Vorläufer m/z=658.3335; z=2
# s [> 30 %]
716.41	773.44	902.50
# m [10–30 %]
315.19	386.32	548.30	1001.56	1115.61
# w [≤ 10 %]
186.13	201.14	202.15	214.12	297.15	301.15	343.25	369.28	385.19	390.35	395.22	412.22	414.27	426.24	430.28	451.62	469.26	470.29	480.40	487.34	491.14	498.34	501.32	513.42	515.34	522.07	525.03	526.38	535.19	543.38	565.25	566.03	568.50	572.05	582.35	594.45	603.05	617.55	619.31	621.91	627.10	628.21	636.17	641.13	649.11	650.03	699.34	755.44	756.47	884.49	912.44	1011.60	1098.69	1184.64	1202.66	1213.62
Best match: LSNVEGPAGTTNR 99%
Molecular formula: C53H90N18O21
Backbone bonds with an ion: 9 of 12
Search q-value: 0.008
Precursor neutral mass: 1314.652 Da
Residues the ladder does not order: G9-T10, T11-R13
Annotated peaks: b2 at 201.14, b3-H2O at 297.15, b3 at 315.19, a4 at 386.32, y3 at 390.35, b4 at 414.27, a5 at 515.34, b5-NH3 at 526.38, b5 at 543.38, y5 at 548.30, b6-H2O at 582.35, y6 at 619.31, y7 at 716.41, y8-H2O at 755.44, y8 at 773.44, y9-H2O at 884.49, y9 at 902.50, y10 at 1001.56, y11 at 1115.61, y12-H2O at 1184.64, y12 at 1202.66

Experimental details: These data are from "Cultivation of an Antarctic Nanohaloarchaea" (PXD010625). Recorded for this sample: run type: fraction series; organism: Candidatus Nanohaloarchaeum antarcticus with Halorubrum lacusprofundi (enrichment co-culture); material: cells (whole cell protein extract); extract: SDS-PAGE gel slice, in-gel trypsin digest; fraction: gel slice 175-315 kDa. Proteins were digested with trypsin. Instrument of acquisition: Orbitrap Fusion Lumos. Fragment m/z values are accurate only to about 0.5.